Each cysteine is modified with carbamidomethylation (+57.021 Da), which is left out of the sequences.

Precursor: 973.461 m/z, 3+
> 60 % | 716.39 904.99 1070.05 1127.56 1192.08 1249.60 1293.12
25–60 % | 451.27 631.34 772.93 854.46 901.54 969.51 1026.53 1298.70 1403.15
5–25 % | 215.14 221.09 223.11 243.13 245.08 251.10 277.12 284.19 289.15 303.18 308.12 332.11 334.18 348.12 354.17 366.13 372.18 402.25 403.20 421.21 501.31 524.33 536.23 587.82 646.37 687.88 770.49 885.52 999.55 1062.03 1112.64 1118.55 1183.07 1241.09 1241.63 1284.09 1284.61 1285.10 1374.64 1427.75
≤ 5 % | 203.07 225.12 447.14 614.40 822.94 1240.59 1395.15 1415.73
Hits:
1) LGYSDEDSNETYLGLSSADFAAAPLRR (very high)
PTMs: none | Formula: C126H192N34O46 | Bonds covered: 17 of 26 | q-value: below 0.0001 | Source protein: TonB dependent receptor (MXAN_5023, Q1D2E5) | Residues whose order the peaks leave open: S17-D19, F20-R27
Ion assignments: 901.54 -> y8, 451.27 -> y8++, 587.82 -> y11++, 631.34 -> y12++, 687.88 -> y13++, 716.39 -> y14++, 772.93 -> y15++, 854.46 -> y16++, 904.99 -> y17++, 969.51 -> y18++, 1026.53 -> y19++, 1070.05 -> y20++, 1127.56 -> y21++, 1192.08 -> y22++, 1249.60 -> y23++, 1293.12 -> y24++, 1374.64 -> y25++, 1403.15 -> y26++, 334.18 -> b3, 421.21 -> b4, 536.23 -> b5, 524.33 -> y4-NH3, 999.55 -> y9-NH3, 1118.55 -> y21-H2O++, 1183.07 -> y22-H2O++, 1240.59 -> y23-H2O++, 1241.09 -> y23-NH3++, 1284.09 -> y24-H2O++, 1284.61 -> y24-NH3++, 403.20 -> b4-H2O, 203.07 -> internal-SD, 221.09 -> internal-GY, 223.11 -> internal-YS-CO, 245.08 -> internal-DE, 251.10 -> internal-YS, 308.12 -> internal-GYS, 332.11 -> internal-SDE, 348.12 -> internal-YSD-H2O, 366.13 -> internal-YSD, 447.14 -> internal-SDED

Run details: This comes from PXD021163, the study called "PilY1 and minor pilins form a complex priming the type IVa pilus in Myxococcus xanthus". The sample was taken from Myxococcus xanthus DK 1622. Proteins were digested with trypsin. Instrument | Q Exactive.